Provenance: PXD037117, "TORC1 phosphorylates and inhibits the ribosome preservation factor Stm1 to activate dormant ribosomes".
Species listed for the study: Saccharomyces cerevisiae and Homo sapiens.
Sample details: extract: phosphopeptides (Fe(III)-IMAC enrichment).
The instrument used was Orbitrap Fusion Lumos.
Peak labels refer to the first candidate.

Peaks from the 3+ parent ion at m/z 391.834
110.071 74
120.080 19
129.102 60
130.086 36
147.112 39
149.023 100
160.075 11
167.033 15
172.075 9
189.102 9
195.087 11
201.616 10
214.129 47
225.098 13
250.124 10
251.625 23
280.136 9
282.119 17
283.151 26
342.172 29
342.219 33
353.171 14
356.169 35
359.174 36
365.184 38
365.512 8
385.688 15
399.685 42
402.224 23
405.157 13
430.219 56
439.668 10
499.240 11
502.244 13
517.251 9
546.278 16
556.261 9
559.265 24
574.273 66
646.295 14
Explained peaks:
147.112 → y1+ +K
365.184 → y3+ +SM
502.244 → y4+ +H
251.625 → y4++
559.265 → y5+ +G
280.136 → y5++
646.295 → y6+ +S
214.129 → b2+ +RG
405.157 → b7++
129.102 → y1-H2O+
130.086 → y1-NH3+
283.151 → b3-H3PO4+
430.219 → b4-H3PO4+
517.251 → b5-H3PO4+
574.273 → b6-H3PO4+
356.169 → b7-H3PO4++
399.685 → b8-H3PO4++
439.668 → b8-H2O++
359.174 → parent-H3PO4+++
195.087 → int GH
225.098 → int HS
282.119 → int SGH
110.071 → imm. H
120.080 → imm. F
Top hit: RGS[+79.9663]FSGHSMK, 98%
PTMs: phosphorylation on S3 | Molecular formula: C45H73N16O17PS | Bond coverage: 6 of 9 | Neutral mass: 1172.480 Da